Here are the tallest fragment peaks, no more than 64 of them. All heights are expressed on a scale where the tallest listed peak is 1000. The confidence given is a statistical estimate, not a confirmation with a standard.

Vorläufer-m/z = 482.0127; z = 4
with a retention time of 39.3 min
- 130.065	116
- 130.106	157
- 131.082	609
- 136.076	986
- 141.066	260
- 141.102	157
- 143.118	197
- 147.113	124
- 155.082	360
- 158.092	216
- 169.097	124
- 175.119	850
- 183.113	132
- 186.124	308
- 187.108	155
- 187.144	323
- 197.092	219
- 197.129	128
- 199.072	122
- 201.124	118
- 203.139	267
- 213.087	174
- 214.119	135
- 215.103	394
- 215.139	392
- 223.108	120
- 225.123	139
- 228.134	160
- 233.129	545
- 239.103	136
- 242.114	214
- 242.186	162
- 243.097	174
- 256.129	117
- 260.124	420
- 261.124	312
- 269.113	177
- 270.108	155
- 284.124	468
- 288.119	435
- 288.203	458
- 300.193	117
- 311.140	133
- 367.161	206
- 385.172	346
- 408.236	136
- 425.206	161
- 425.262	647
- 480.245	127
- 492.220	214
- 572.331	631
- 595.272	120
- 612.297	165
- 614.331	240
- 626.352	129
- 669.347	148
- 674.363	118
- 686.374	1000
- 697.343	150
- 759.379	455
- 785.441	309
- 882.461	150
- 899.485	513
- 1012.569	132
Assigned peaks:
a1 131.082
y1-NH3 158.092
y1 175.119
a2 260.124
b2-H2O 270.108
internal PGE 284.124
b2 288.119
y2 288.203
internal PGET 385.172
y3-NH3 408.236
y3 425.262
y4 572.331
internal PGETLN 612.297
b5 626.352
y5-NH3 669.347
y5 686.374
y6 785.441
y7-NH3 882.461
y7 899.485
y8 1012.569
Assignment: [+57.0215]-TELKPGETLNVNFHLR [0.70]
Measured neutral mass: 1924.022 Da

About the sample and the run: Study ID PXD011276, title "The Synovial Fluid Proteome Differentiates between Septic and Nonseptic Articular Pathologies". This one is from Equus caballus. Sample conditions: material: synovial fluid; health: healthy; collection: post mortem, abattoir; extract: ProteoMiner low-abundance protein enrichment, on-bead tryptic digest. The enzyme used for digestion was trypsin. These spectra were measured on Q Exactive.